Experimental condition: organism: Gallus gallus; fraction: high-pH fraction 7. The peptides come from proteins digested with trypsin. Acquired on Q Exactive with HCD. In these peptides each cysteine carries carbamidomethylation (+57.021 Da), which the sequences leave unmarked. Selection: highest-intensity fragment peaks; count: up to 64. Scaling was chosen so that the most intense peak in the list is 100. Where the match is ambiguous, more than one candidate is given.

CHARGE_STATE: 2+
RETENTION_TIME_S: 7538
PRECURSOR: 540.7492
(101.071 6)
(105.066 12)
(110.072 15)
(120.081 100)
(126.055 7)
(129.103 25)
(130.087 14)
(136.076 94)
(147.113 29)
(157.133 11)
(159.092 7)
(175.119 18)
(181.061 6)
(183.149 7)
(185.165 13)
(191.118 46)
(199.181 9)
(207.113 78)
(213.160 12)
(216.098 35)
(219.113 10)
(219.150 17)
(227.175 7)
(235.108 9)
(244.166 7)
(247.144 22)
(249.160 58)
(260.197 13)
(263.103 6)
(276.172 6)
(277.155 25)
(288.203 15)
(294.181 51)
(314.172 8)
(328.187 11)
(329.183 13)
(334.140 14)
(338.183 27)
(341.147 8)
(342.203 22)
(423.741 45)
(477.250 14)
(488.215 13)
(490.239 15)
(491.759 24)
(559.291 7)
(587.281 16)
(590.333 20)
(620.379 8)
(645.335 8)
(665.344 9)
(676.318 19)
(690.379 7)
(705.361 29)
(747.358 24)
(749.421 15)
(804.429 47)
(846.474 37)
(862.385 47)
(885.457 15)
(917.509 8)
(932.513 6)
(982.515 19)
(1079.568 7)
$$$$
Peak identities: 175.119 y1, 490.239 y3, 676.318 y4, 747.358 y5, 862.385 y6, 219.113 b2, 334.140 b3, 191.118 a2, 120.081 immonium F, 159.092 immonium W
Proposed sequence: AFDAWWER
ID confidence: 0.99
Formula: C52H65N13O13 | Monoisotopic mass: 1079.4825 Da | Mass error: +1.3 ppm | Matched intensity: 22% | Backbone bonds with an ion: 5 of 7 | Protein: Histone-lysine N-methyltransferase SETD1A (LOC107050768, A0A8V0X702) | Protein positions: 613-620 | Organism: Gallus gallus | Measured neutral mass: 1079.484 Da | Residues the ladder does not order: A1-F2, W6-E7
Probably co-isolated: SQLVLPPPVHVDYR/3 at m/z 540.64, with 216.098 b2, 329.183 b3, 338.183 y2, 885.457 y7, 982.515 y8, 1079.568 y9